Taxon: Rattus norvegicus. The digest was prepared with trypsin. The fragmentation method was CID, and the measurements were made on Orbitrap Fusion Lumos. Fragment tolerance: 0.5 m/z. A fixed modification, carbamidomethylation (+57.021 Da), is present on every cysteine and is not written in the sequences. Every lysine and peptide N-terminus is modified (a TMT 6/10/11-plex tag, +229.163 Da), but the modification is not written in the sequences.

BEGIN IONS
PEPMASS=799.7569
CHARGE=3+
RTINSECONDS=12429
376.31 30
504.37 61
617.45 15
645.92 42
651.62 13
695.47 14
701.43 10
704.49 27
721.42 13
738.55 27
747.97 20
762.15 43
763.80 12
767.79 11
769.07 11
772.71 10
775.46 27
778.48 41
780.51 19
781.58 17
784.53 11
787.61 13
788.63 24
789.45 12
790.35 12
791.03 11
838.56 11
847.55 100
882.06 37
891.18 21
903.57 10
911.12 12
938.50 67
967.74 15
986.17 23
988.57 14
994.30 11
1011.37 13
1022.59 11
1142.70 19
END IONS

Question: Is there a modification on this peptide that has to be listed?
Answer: No modifications to list.

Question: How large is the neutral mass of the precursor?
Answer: By the relation M = (m/z − 1.00728) × 3, M is 2396.249 Da.

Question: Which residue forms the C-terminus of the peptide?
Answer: That is lysine (K).

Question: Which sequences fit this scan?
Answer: SSMSVTSLEDDLQASIQK
Certainty: very high
Alternative assignments: none in contention

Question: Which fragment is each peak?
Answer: 376.31 y1 | 504.37 y2 | 617.45 y3 | 704.49 y4 | 721.42 b5 | 747.97 b12++ | 775.46 y5 | 788.63 y12++ | 838.56 b14-H2O++ | 847.55 b14++ | 882.06 b15-H2O++ | 891.18 b15++ | 903.57 y6 | 938.50 b16-H2O++ | 988.57 y16-H2O++ | 1022.59 b8

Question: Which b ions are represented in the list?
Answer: b5, b8, b12, b14 and b15.

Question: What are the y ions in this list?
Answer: y1, y2, y3, y4, y5, y6 and y12.

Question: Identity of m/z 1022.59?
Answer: The peak at m/z 1022.59 is the ion b8, which here means the first 8 residues (SSMSVTSL), charge 1+.

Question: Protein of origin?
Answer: Sideroflexin-1 (Sfxn1, Q63965), residues 291 to 308.